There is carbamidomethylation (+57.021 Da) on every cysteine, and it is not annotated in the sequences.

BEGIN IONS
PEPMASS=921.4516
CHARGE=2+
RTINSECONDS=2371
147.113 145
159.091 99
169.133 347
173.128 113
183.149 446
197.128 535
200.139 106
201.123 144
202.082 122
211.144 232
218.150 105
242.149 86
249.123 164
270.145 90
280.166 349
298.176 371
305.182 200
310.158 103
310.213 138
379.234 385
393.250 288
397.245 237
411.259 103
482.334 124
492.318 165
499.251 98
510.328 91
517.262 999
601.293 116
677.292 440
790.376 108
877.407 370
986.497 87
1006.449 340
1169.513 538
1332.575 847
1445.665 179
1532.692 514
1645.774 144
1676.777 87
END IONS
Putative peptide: VPISIYYESLCPDSAK [near certain, 99%]
Mods: only the fixed ones; Chemical formula: C83H128N18O27S; Monoisotopic mass: 1840.8917 Da; Intensity explained: 87%; Backbone bonds with an ion: 13 of 15; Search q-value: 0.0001; Protein: GILT-like protein 1 (GILT1, Q95RA9); Residues: 25-40; Order taken from the database: V1-P2, P12-D13
What each peak is: 147.11 [y1] | 218.15 [y2] | 305.18 [y3] | 517.26 [y5] | 677.29 [y6] | 790.38 [y7] | 877.41 [y8] | 1006.45 [y9] | 1169.51 [y10] | 1332.58 [y11] | 1445.67 [y12] | 1532.69 [y13] | 1645.77 [y14] | 197.13 [b2] | 310.21 [b3] | 397.25 [b4] | 510.33 [b5] | 200.14 [y2-H2O] | 201.12 [y2-NH3] | 499.25 [y5-H2O] | 379.23 [b4-H2O] | 492.32 [b5-H2O] | 169.13 [a2] | 482.33 [a5] | 183.15 [internal PI-CO] | 211.14 [internal PI] | 280.17 [internal PIS-H2O] | 298.18 [internal PIS] | 411.26 [internal PISI]

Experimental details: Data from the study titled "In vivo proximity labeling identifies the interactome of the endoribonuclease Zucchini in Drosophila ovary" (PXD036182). Sample origin: Drosophila melanogaster. Sample details: material: ovary; genotype: transgenic Zucchini-TurboID; treatment: bait: Zucchini-TurboID; extract: streptavidin-enriched biotinylated peptides. Protein cleavage by trypsin. Precursors were fragmented using HCD; instrument: Orbitrap Eclipse.